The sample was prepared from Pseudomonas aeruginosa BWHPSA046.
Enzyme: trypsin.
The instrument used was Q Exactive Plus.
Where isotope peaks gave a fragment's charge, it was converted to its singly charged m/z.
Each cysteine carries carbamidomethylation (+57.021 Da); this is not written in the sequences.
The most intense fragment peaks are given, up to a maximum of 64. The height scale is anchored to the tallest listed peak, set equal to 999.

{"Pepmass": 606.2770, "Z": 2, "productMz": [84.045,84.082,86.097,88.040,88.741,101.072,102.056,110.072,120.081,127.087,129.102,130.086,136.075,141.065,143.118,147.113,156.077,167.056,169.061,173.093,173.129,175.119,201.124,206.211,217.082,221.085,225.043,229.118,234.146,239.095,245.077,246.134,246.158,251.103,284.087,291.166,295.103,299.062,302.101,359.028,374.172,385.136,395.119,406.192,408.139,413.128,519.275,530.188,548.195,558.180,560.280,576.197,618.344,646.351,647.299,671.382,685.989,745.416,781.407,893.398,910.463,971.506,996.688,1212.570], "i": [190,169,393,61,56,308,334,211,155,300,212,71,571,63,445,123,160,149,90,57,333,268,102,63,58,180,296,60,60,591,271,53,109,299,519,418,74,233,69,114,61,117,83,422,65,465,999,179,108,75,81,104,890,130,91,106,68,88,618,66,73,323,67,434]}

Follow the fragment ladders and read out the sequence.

The precursor has m/z 606.2770 and charge 2+, which gives a neutral mass of 1210.539 Da.

y ions: C-terminus first, starting mass water plus a proton (19.018):
y1 147.113: +128.095 = K
y2 234.146: +87.033 = S
y3 291.166: +57.020 = G
y4 406.192: +115.026 = D
y5 519.275: +113.083 = L/I
y6 618.344: +99.069 = V
y7 781.407: +163.063 = Y
y8 910.463: +129.056 = E
The whole peptide (MH+) lies 301.08 above the last y ion, matching residues left unassigned

Combined: {301.08}EYVLDGSK. These steps give only the mass of each gap. L is written for L/I.

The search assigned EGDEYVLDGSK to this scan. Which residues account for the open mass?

- EGD: calculated 301.091, observed 301.08
The whole peptide comes to 1210.535 Da, against 1210.539 measured.

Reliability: 99%
Ion assignments: immonium E-H2O (84.05), immonium K-NH3 (84.08), immonium L/I (86.10), immonium D (88.04), a_1 (102.06), y_1-H2O (129.10), y_1-NH3 (130.09), immonium Y (136.08), y_1 (147.11), b_2-H2O (169.06), int LD-CO (201.12), int DE-CO (217.08), int LD (229.12), y_2 (234.15), int DE (245.08), b_3-H2O (284.09), y_3 (291.17), b_3 (302.10), y_4 (406.19), int DEY (408.14), b_4-H2O (413.13), y_5 (519.28), b_5-H2O (576.20), y_6 (618.34), y_7 (781.41), y_8 (910.46)